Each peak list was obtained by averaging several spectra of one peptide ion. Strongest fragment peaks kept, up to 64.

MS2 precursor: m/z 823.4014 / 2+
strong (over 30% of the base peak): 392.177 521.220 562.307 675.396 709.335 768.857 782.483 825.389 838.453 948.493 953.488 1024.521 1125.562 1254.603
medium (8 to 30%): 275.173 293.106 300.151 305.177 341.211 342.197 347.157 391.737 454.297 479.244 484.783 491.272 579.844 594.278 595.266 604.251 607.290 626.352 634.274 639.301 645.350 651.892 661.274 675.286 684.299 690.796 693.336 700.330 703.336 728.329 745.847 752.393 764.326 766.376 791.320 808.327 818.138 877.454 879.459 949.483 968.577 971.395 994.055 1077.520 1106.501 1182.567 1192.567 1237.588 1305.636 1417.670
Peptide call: DLYETADYIASVASK
Assignment confidence: 99%
PTMs: none
Formula: C73H112N16O27
Calculated monoisotopic mass: 1644.7883 Da
Share of listed intensity explained: 50%
Order not fixed by the main ion series: D1-L2, S11-V12, A13-K15
Peak assignments: 293.106 (internal-YE), 305.177 (y3), 392.177 (b3), 491.272 (y5), 521.220 (b4), 562.307 (y6), 604.251 (b5-18), 675.286 (b6-18), 675.396 (y7), 700.330 (y13-18(2+)), 709.335 (y13(2+)), 808.327 (b7), 838.453 (y8), 953.488 (y9), 971.395 (b8), 1024.521 (y10), 1125.562 (y11), 1237.588 (y12-17), 1254.603 (y12), 1417.670 (y13)

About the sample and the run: This sample is of Zea mays origin. Fragmentation | CID.